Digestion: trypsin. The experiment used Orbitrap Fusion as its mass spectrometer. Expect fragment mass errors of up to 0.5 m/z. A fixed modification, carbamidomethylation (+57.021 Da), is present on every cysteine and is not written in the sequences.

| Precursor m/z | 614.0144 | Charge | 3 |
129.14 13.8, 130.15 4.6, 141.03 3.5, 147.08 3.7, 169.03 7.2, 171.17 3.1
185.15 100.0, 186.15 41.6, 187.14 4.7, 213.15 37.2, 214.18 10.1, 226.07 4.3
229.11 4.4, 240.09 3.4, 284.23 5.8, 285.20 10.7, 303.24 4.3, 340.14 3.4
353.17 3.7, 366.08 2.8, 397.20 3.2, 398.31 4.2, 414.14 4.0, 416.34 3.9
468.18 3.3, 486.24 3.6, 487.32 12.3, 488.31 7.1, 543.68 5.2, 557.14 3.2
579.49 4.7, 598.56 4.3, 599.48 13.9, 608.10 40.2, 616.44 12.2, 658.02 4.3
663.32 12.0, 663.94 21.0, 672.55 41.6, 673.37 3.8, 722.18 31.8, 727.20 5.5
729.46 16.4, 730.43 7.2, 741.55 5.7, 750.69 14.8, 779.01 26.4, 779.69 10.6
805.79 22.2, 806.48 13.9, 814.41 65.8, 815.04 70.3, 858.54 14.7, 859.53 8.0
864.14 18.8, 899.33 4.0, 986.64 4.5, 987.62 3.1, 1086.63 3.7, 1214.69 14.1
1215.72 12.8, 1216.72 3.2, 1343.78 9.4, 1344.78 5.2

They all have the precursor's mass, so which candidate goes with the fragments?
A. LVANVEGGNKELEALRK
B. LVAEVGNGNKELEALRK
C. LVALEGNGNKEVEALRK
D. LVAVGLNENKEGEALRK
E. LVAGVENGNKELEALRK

Option A: LVANVEGGNKELEALRK. Matched b and y ion counts: 20 for A, 14 for B, 15 for C, 12 for D and 15 for E.

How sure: 99%
Peak identities: 147.08 (y1 +K); 303.24 (y2 +R); 416.34 (y3 +L); 487.32 (y4 +A); 616.44 (y5 +E); 729.46 (y6 +L); 858.54 (y7 +E); 986.64 (y8 +K); 579.49 (y10 2+ +GN); 1214.69 (y11 +G); 1343.78 (y12 +E); 672.55 (y12 2+); 722.18 (y13 2+ +V); 779.01 (y14 2+ +N); 814.41 (y15 2+ +A); 864.14 (y16 2+ +V); 213.15 (b2 +LV); 284.23 (b3 +A); 129.14 (y1-H2O); 285.20 (y2-H2O); 663.32 (y12-H2O 2+); 185.15 (a2); 730.43 (y6 iso1); 859.53 (y7 iso1); 987.62 (y8 iso1); 1215.72 (y11 iso1); 1344.78 (y12 iso1)